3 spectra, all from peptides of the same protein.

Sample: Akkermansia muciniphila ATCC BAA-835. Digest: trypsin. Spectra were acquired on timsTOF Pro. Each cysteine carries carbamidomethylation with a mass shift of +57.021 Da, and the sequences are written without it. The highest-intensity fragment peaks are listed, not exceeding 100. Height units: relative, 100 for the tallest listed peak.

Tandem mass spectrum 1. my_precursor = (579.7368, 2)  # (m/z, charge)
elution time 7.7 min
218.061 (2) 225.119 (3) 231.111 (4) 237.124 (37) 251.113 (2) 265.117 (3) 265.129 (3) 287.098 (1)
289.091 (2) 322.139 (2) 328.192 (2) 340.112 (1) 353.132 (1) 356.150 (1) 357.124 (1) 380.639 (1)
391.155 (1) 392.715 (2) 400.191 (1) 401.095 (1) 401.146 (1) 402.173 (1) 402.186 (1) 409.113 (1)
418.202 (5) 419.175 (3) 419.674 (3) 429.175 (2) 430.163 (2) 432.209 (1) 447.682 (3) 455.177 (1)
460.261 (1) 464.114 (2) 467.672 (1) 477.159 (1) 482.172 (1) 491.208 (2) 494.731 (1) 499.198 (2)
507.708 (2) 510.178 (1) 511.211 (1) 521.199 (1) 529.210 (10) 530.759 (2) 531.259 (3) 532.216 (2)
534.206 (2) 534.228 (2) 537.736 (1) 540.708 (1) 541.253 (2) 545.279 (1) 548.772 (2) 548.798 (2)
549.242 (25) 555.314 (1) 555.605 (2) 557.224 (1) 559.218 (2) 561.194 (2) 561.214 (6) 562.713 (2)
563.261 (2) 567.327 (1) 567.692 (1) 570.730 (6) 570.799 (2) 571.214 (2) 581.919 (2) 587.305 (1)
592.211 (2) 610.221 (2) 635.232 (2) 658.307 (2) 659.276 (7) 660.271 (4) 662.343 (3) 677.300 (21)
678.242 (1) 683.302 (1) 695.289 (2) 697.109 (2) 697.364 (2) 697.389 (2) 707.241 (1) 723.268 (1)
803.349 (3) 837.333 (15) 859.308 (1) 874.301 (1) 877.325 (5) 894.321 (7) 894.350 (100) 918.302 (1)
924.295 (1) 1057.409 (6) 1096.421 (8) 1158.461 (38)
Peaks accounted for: 894.350 -> y7+, 1158.461 -> precursor+, 237.124 -> a2+, 549.242 -> y4+, 677.300 -> y5+, 837.333 -> y6+, 529.210 -> y8++, 570.730 -> precursor-H2O++, 1057.409 -> y8+, 877.325 -> y7-NH3+, 418.202 -> y3+, 660.271 -> y5-NH3+, 447.682 -> y7++, 419.674 -> y6++ isotope, 419.175 -> y6++, 265.117 -> b2+, 610.221 -> b5+, 322.139 -> b3+, 532.216 -> y4-NH3+, 571.214 -> precursor-NH3++, 592.211 -> b5-H2O+, 477.159 -> internal GCQM, 400.191 -> y3-H2O+, 482.172 -> b4+
Shortlist:
  TYGCQMNER - 99%

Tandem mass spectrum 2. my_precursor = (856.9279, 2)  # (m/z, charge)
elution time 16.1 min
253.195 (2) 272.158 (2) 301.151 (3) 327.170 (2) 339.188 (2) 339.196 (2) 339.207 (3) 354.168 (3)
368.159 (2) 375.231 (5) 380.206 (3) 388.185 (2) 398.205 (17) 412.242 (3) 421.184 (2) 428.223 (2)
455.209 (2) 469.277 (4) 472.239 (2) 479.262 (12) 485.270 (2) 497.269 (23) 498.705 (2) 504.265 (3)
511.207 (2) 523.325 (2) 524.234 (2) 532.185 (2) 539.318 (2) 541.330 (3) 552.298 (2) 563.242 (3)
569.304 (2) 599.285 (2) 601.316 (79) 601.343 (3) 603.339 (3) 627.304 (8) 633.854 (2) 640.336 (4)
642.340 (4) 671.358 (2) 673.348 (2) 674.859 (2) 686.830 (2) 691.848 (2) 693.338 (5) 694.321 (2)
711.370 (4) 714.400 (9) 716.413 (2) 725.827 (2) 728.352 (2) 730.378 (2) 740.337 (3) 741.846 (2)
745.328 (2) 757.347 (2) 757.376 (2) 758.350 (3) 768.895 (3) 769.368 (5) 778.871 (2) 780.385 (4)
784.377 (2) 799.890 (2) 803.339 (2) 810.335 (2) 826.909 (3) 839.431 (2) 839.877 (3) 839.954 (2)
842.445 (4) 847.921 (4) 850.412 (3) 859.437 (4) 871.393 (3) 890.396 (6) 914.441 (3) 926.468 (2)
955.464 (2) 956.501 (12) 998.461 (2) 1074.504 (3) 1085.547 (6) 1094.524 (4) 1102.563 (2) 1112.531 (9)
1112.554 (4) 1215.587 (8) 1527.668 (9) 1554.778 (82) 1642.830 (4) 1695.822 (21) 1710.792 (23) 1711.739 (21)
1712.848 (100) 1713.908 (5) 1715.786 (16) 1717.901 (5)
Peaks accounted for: 1712.848 -> precursor+, 1554.778 -> y14+, 601.316 -> y5+, 497.269 -> b6+, 398.205 -> b5+, 479.262 -> b6-H2O+, 956.501 -> y8+, 714.400 -> y6+, 1112.531 -> b11+, 1085.547 -> y9+, 769.368 -> y14-NH3++, 469.277 -> a6+, 847.921 -> precursor-H2O++, 842.445 -> y7+, 1094.524 -> b11-H2O+, 768.895 -> y14-H2O++, 871.393 -> b9+, 504.265 -> y4+, 599.285 -> internal PAAVME, 455.209 -> internal PEEV, 757.347 -> b8+, 327.170 -> b4+
Shortlist:
  GTPAAVMENQIPEEVK - 99%

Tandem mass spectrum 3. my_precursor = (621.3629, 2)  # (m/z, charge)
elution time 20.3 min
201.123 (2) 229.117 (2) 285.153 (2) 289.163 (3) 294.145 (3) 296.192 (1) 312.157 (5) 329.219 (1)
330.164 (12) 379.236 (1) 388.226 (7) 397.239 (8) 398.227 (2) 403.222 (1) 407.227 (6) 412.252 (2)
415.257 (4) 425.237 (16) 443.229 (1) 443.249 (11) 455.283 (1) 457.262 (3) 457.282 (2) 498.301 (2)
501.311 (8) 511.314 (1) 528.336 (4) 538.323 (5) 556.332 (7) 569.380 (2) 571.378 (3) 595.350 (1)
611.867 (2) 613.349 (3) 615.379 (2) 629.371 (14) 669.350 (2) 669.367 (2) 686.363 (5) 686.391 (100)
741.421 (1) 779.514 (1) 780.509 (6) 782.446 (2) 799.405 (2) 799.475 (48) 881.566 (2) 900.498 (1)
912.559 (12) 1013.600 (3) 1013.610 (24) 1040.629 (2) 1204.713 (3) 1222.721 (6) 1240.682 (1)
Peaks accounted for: 686.391 -> y6+, 799.475 -> y7+, 1013.610 -> y9+, 425.237 -> b4-H2O+, 629.371 -> y5+, 912.559 -> y8+, 330.164 -> b3+, 443.249 -> b4+, 501.311 -> y4+, 556.332 -> b5+, 388.226 -> y3+, 312.157 -> b3-H2O+, 538.323 -> b5-H2O+, 528.336 -> a5+, 289.163 -> y2+, 613.349 -> b6+, 201.123 -> a2+, 669.367 -> y6-NH3+, 498.301 -> y9-H2O++, 229.117 -> b2+, 412.252 -> internal LLGQ, 782.446 -> y7-NH3+
Shortlist:
  EVTLLGQIVNR - 99%

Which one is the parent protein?
tRNA-2-methylthio-N(6)-dimethylallyladenosine synthase (miaB, B2UQE7).

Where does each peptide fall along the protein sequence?
TYGCQMNER (8-16), EVTLLGQIVNR (208-218), GTPAAVMENQIPEEVK (357-372).

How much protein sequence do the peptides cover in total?
Out of 458 residues, 36; that is 8%.